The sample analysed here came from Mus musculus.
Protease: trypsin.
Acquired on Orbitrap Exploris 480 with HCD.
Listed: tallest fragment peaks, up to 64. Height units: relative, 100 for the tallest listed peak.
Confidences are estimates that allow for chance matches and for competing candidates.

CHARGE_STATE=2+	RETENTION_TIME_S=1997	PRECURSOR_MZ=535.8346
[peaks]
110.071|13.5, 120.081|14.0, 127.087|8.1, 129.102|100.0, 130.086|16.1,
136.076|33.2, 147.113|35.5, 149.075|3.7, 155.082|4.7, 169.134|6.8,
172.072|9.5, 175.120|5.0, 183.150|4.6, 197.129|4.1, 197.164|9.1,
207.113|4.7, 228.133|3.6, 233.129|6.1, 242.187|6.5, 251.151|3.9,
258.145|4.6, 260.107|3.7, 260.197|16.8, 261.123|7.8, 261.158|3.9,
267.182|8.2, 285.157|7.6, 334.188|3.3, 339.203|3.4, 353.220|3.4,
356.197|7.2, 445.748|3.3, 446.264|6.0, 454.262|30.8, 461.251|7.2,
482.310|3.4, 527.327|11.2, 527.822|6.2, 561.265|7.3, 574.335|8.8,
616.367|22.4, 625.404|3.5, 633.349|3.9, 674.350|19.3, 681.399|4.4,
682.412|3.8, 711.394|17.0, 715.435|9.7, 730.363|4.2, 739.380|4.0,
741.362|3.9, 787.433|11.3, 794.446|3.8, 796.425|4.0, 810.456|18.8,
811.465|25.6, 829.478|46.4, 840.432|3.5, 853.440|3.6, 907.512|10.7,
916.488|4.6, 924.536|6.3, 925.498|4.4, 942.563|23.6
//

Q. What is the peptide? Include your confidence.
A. KINVGIGEIK, 99%

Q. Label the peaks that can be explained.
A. 147.113 (y1) | 260.197 (y2) | 446.264 (y4) | 616.367 (y6) | 715.435 (y7) | 829.478 (y8) | 942.563 (y9) | 242.187 (b2) | 625.404 (b6) | 811.465 (b8) | 129.102 (y1-H2O) | 130.086 (y1-NH3) | 339.203 (b3-NH3) | 794.446 (b8-NH3) | 454.262 (b9-NH3^2) | 228.133 (GIG internal)

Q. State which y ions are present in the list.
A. y1, y2, y4, y6, y7, y8 and y9.

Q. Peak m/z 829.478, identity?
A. The peak at m/z 829.478 is y8: the last 8 residues (NVGIGEIK), charge 1+.